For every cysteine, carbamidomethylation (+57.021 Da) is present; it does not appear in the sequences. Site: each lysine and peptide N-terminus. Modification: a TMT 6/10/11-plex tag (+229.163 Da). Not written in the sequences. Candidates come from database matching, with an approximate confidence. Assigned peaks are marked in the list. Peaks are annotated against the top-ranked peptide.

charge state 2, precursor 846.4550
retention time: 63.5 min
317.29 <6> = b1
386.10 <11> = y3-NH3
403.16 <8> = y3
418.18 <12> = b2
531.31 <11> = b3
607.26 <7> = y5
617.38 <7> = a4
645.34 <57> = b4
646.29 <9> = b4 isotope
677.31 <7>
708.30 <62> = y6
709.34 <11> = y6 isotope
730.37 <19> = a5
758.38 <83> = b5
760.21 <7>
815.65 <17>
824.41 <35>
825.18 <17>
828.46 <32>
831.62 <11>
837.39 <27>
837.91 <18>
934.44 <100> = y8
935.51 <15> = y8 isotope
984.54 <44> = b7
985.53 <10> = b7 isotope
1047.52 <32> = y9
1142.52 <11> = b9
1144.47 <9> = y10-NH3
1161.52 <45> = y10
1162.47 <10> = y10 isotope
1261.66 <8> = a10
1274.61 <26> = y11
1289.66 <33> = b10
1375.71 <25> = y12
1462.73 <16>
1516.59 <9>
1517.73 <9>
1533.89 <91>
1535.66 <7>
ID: STLNLPETGFPMR
P(correct): 99%
PTMs: only the fixed ones
Elemental formula: C72[13C]4H123N18[15N]O22S
Theoretical neutral mass: 1690.8915 Da
Precursor error: +2.3 ppm
Explained intensity: 69%
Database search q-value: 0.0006
Source protein: Isoleucine--tRNA ligase (ileS, Q8XA49)
Organism: Escherichia coli
Neutral mass: 1690.895 Da
Order not fixed by the main ion series: P6-E7, P11-R13

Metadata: organism=Escherichia coli. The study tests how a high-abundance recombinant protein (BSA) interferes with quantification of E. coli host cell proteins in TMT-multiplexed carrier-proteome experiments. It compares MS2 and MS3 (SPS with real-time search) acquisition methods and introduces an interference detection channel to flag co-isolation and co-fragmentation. Sample conditions: strain: DH5-alpha; material: cell lysate digest; medium: LB broth. Protease used: trypsin. The peptide ions were fragmented by CID; the mass spectrometer was Orbitrap Fusion. MS2 resolution: low (0.5 m/z tolerance).